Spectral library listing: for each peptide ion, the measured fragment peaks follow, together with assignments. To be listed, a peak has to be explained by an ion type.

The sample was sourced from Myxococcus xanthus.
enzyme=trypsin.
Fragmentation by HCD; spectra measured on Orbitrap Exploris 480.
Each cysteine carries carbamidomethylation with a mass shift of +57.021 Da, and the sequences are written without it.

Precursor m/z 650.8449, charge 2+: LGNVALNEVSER
```text
257.159 [2] a3
271.140 [6] int GNV
285.156 [43] b3
304.161 [2] y2
325.151 [7] int NEV-H2O
342.178 [6] int GNVA
343.163 [2] int NEV
356.231 [21] a4
357.176 [2] int LNE
384.226 [9] b4
391.194 [10] y3
427.265 [5] a5
438.238 [6] b5-NH3
455.259 [9] b5
490.263 [9] y4
568.344 [3] b6
619.305 [12] y5
641.833 [6] prec-H2O(2+)
733.347 [39] y6
829.403 [2] y7-NH3
846.430 [55] y7
899.467 [2] y8-H2O
900.439 [3] y8-NH3
917.468 [100] y8
1016.537 [15] y9
1130.582 [4] y10
1170.560 [2] y11-NH3
1187.592 [9] y11
```
Confidence: 0.99

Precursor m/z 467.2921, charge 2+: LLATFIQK
```text
257.161 [9] y2-H2O
258.143 [14] y2-NH3
261.159 [3] int FI
275.172 [18] y2
298.213 [2] b3
302.150 [19] int ATF-H2O
320.160 [7] int ATF
345.206 [1] y6-H2O(2+)
362.209 [2] int TFI
388.255 [11] y3
401.745 [3] y7-H2O(2+)
433.243 [11] int LATF
535.324 [12] y4
546.332 [2] b5
619.346 [2] y5-NH3
636.371 [22] y5
689.402 [9] y6-H2O
707.408 [100] y6
802.483 [3] y7-H2O
803.469 [4] y7-NH3
820.493 [24] y7
```
Confidence: 0.99